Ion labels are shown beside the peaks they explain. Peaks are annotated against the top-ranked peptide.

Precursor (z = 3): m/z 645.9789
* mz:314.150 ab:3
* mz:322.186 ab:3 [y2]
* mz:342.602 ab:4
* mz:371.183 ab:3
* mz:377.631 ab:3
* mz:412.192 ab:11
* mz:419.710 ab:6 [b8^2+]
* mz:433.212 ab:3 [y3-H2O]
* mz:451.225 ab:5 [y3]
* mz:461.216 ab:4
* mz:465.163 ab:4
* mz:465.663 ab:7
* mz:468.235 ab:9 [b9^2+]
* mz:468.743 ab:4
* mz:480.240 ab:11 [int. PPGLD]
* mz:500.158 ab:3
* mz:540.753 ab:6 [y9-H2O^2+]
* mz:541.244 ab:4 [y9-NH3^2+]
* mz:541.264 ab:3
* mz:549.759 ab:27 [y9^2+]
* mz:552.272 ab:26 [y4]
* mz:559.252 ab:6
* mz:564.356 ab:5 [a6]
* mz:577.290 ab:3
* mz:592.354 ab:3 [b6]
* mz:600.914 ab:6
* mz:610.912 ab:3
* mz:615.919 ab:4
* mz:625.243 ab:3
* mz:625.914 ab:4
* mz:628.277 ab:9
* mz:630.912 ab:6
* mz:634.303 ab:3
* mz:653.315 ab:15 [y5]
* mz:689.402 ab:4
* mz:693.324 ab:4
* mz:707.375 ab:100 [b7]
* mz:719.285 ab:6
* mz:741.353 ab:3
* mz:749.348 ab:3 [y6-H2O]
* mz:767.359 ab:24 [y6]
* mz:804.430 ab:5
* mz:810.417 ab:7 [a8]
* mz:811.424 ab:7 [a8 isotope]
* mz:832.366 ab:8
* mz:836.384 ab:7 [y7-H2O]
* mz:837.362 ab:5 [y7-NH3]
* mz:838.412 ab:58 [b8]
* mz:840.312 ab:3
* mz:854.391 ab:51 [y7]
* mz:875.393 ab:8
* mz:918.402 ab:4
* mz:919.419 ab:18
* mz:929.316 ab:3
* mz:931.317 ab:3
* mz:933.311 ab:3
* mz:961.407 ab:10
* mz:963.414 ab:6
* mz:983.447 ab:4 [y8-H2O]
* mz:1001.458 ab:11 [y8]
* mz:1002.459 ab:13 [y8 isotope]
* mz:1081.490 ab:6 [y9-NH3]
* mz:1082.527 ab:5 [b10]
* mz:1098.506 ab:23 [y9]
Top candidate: ARPPGLDMPFSNTTEFR
Confidence: firm, 99%
Competing matches: -
PTMs: none
Molecular formula: C85H130N24O26S
Calculated monoisotopic mass: 1934.9309 Da
Backbone bonds with an ion: 10 of 16
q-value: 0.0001
Termini: one end was not made by the enzyme

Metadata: Sample conditions: organism: Macaca fascicularis; material: sperm. The protease here was trypsin. MS used: timsTOF Pro.